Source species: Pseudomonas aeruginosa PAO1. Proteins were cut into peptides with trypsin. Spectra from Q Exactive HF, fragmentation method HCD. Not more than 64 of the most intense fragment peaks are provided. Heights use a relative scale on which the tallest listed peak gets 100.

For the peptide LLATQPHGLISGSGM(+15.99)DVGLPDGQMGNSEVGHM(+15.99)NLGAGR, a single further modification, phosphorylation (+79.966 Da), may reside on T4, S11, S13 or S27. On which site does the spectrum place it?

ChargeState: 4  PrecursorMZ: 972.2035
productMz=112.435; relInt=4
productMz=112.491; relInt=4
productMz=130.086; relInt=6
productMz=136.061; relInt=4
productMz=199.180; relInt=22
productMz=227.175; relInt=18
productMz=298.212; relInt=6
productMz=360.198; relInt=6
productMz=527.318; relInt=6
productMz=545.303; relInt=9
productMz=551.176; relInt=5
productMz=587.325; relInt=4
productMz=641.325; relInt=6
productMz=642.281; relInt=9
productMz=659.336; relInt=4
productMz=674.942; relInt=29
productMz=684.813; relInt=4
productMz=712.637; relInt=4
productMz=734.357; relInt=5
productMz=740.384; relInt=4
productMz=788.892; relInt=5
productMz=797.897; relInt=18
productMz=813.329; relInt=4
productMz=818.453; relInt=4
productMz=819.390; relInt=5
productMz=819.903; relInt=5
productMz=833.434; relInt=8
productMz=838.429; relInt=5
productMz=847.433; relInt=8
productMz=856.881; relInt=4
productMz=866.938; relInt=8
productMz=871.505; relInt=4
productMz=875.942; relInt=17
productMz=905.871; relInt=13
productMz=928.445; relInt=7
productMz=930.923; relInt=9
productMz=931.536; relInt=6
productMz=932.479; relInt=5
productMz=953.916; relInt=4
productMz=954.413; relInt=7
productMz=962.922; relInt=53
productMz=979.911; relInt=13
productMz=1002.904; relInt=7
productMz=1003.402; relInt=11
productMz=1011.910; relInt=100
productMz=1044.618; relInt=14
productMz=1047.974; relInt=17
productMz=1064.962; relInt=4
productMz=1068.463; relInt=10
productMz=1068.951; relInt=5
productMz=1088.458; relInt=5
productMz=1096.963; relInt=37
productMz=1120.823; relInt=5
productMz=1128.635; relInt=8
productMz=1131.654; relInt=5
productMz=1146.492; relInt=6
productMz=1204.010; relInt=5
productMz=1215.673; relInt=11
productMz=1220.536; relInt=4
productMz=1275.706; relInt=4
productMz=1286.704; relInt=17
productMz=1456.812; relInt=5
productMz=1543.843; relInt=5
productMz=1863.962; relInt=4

Site: S27. Peptide: LLATQPHGLISGSGM(+15.99)DVGLPDGQMGNS(+79.97)EVGHM(+15.99)NLGAGR. The signal assigned to y19+++ at 674.942, y19++ at 1011.910 and y21++ at 1096.963 is compatible with S27 and not with S13. A fit to y19+++ at 674.942, y19++ at 1011.910 and y21++ at 1096.963 is obtained with S27 and not with S11. When tested against y19+++ at 674.942, y19++ at 1011.910 and y21++ at 1096.963, the placement at S27 holds and the placement at T4 does not.

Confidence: 0.99
Labelled peaks: 199.180 is a2 | 227.175 is b2 | 298.212 is b3 | 360.198 is y4 | 527.318 is b5 | 587.325 is y6 | 674.942 is y19+++ | 712.637 is y20+++ | 734.357 is y7 | 740.384 is b15++ | 788.892 is b16-H2O++ | 797.897 is b16++ | 813.329 is y15++ | 818.453 is b8 | 838.429 is b17-H2O++ | 847.433 is b17++ | 856.881 is y17-H3PO4++ | 866.938 is b18-H2O++ | 875.942 is b18++ | 905.871 is y17++ | 928.445 is y9 | 931.536 is b9 | 932.479 is b19++ | 962.922 is y19-H3PO4++ | 979.911 is y19-CH4SO++ | 1002.904 is y19-H2O++ | 1003.402 is y19-NH3++ | 1011.910 is y19++ | 1044.618 is b10 | 1047.974 is y21-H3PO4++ | 1064.962 is y21-CH4SO++ | 1088.458 is y21-NH3++ | 1096.963 is y21++ | 1131.654 is b11 | 1146.492 is y22++ | 1204.010 is y23++ | 1220.536 is y36+++ | 1275.706 is b13 | 1863.962 is b19